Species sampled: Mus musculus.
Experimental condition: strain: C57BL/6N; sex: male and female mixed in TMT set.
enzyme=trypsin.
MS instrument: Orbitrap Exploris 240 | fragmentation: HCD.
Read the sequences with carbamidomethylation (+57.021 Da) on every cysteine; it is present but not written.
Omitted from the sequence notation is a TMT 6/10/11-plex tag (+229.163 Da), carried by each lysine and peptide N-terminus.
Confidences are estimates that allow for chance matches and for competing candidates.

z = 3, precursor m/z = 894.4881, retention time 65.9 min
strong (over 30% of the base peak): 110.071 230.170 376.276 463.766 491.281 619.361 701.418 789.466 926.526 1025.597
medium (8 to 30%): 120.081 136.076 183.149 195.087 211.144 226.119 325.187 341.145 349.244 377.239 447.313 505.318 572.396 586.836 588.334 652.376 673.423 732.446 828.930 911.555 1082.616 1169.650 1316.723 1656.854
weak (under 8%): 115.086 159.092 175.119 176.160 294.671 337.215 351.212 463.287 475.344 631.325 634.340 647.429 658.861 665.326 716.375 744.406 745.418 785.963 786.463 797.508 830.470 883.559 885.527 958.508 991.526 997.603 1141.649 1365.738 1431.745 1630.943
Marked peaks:
immonium H 110.071
immonium F 120.081
PL-CO internal 183.149
HG internal 195.087
PL internal 211.144
PQ internal 226.119
whole tag 230.170
NPL internal 325.187
PQD internal 341.145
a1 349.244
y1 376.276
b1 377.239
a2 463.287
y6(2+) 463.766
b2 491.281
y2 505.318
b3 588.334
y3 619.361
y10(2+) 658.861
PLNPQD internal 665.326
a4 673.423
b4 701.418
y11(2+) 716.375
y4 732.446
y5 789.466
y13(2+) 828.930
a6 883.559
b6 911.555
y6 926.526
a7 997.603
b7 1025.597
y8 1082.616
y9 1169.650
y10 1316.723
b10 1365.738
y11 1431.745
b13 1656.854
Putative peptide: FNPLPLNPQDFSGVHGINEK
Confidence: 99%
Calculated mass: 2680.4379 Da
Species: Mus musculus
Observed mass: 2680.442 Da